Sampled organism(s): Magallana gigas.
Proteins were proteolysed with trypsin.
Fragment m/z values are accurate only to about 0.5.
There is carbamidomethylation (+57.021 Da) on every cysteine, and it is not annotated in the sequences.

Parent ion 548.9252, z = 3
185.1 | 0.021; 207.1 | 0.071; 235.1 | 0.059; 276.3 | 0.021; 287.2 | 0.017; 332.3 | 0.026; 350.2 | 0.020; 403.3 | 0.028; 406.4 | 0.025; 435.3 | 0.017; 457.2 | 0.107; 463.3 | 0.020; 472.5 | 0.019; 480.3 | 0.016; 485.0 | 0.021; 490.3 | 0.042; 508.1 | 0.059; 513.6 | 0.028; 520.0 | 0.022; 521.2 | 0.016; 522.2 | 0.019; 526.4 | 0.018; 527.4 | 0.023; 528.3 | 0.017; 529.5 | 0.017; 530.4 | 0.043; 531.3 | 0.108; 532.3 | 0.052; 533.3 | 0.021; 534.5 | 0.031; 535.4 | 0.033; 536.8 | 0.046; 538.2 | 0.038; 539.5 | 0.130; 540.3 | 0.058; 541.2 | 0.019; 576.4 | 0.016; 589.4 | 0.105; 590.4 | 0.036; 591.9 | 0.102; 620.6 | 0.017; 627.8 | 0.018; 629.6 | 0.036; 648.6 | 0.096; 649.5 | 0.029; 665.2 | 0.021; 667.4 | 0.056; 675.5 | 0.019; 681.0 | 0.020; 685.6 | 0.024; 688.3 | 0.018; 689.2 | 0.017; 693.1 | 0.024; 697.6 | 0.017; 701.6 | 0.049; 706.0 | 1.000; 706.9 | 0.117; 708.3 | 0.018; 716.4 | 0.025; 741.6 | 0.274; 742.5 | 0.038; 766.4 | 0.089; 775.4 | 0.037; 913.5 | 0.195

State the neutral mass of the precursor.
Result 1643.754 Da; calc: (m/z − 1.00728) × 3.

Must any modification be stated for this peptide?
No modifications to list.

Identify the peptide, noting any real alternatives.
{"YADLLEEYKDEEK": "99%"}

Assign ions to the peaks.
m/z 207.1: a2
m/z 235.1: b2
m/z 276.3: y2
m/z 350.2: b3
m/z 406.4: y6++
m/z 535.4: y8++
m/z 591.9: y9++
m/z 648.6: y10++ or y5
m/z 706.0: y11++
m/z 741.6: y12++

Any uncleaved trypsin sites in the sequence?
Cleavage did not occur after K9; the total is 1.